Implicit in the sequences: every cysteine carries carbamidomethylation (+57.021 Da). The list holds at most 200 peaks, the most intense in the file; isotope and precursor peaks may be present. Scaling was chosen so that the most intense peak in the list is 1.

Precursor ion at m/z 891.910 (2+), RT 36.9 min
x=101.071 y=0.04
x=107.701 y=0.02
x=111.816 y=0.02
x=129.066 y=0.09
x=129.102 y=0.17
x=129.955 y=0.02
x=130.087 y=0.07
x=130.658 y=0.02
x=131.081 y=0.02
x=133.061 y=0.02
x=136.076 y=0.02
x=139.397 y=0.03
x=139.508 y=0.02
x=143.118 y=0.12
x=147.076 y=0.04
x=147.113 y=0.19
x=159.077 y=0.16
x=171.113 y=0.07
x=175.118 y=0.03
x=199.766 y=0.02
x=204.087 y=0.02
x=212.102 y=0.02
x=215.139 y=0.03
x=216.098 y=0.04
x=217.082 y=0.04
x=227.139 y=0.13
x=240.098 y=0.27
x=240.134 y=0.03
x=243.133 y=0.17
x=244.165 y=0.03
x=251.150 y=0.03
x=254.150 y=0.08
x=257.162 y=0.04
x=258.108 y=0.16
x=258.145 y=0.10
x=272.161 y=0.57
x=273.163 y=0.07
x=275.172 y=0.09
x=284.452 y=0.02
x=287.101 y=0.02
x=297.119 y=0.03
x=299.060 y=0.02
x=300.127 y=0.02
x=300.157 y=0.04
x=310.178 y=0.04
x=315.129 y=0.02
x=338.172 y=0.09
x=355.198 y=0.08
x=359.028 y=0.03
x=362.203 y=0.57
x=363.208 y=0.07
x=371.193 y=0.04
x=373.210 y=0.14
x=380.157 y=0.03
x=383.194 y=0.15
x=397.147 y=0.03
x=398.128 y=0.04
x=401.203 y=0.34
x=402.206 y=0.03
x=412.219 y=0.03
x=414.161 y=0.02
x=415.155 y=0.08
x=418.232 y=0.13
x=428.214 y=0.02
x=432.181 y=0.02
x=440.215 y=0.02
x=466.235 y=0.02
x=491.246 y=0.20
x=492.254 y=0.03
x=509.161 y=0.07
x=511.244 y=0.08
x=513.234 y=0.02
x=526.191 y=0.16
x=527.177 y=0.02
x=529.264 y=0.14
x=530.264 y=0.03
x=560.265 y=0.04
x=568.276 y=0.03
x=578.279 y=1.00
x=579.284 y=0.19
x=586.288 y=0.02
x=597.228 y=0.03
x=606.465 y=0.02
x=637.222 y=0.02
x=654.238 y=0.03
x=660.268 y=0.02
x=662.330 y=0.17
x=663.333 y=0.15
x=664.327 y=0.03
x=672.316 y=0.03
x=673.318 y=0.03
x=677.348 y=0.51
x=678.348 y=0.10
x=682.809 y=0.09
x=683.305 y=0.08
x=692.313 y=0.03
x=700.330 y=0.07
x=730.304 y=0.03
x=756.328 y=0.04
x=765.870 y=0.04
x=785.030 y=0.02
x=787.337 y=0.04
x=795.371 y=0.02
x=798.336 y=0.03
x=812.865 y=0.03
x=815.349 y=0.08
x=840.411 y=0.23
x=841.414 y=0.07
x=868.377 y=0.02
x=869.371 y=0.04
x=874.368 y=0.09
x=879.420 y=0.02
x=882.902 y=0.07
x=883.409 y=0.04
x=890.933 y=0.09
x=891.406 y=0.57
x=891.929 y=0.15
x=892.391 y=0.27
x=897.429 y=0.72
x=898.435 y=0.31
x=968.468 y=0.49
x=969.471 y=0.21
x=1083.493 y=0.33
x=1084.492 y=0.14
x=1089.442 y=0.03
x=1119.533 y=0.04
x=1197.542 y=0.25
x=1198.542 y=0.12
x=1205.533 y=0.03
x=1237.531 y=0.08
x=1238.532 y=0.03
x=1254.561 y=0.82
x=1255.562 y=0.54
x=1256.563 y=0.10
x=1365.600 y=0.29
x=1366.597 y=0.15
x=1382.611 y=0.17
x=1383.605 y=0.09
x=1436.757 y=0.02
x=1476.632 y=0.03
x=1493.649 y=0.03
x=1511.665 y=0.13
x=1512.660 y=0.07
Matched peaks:
y1 +K: 147.113
y2 +Q: 275.172
y3 +S: 362.203
y4 +E: 491.246
y5 +S: 578.279
y6 +V: 677.348
y7 +Y: 840.411
y8 +G: 897.429
y9 +A: 968.468
y10 +D: 1083.493
y11 +N: 1197.542
y12 +G: 1254.561
y13 +Q: 1382.611
y14 +E: 1511.665
y14++: 756.328
y15++ +I: 812.865
b2 +TG: 159.077
b3 +I: 272.161
b4 +E: 401.203
b5 +Q: 529.264
b6 +G: 586.288
b7 +N: 700.330
b8 +D: 815.349
b12: 1205.533
y1-H2O: 129.102
y1-NH3: 130.087
y2-H2O: 257.162
y2-NH3: 258.145
y5-H2O: 560.265
y8-H2O: 879.420
y8-H2O++: 440.215
y12-NH3: 1237.531
y13-NH3: 1365.600
y13-H2O++: 682.809
y14-H2O: 1493.649
b3-H2O: 254.150
b4-H2O: 383.194
b5-H2O: 511.244
b6-H2O: 568.276
b8-NH3: 798.336
b9-H2O: 868.377
b9-NH3: 869.371
b11-NH3: 1089.442
a2: 131.081
a3: 244.165
a4: 373.210
precursor-H2O++: 882.902
internal-AG: 129.066
internal-GI-CO: 143.118
internal-GI: 171.113
internal-IE-CO: 215.139
internal-SQ: 216.098
internal-SE: 217.082
internal-EQ-H2O: 240.098
internal-IE: 243.133
internal-EQ: 258.108
internal-GND: 287.101
internal-EQG-H2O: 297.119
internal-GIE: 300.157
internal-EQG: 315.129
internal-IEQ: 371.193
internal-QGND: 415.155
internal-GIEQ: 428.214
imm(Q): 101.071
imm(Y): 136.076
b3 M+1: 273.163
y3 M+1: 363.208
b4 M+1: 402.206
y4 M+1: 492.254
b5 M+1: 530.264
y5 M+1: 579.284
y6 M+1: 678.348
y13-H2O++ M+1: 683.305
y7 M+1: 841.414
precursor-H2O++ M+1: 883.409
y8 M+1: 898.435
y9 M+1: 969.471
y10 M+1: 1084.492
y11 M+1: 1198.542
y12-NH3 M+1: 1238.532
y12 M+1: 1255.562
y12 M+2: 1256.563
y13-NH3 M+1: 1366.597
y13 M+1: 1383.605
y14 M+1: 1512.660
First choice: TGIEQGNDAGYVSESQK
Match confidence: almost certain, 99%
Elemental formula: C73H115N21O31
Cleavages seen: 15 of 16
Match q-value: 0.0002
Protein match: enoyl-CoA hydratase (HADHA, A0ABI7XMS2)
Measured neutral mass: 1781.805 Da

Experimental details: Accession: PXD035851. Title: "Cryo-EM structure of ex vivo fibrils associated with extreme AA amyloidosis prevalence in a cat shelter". The sample derives from Felis catus. Recorded for this sample: strain: domestic short hair; material: kidney; health: AA amyloidosis with renal failure; setting: animal shelter. Enzymatic digestion was performed using trypsin. The measurements used Q Exactive as the mass spectrometer and HCD for fragmentation.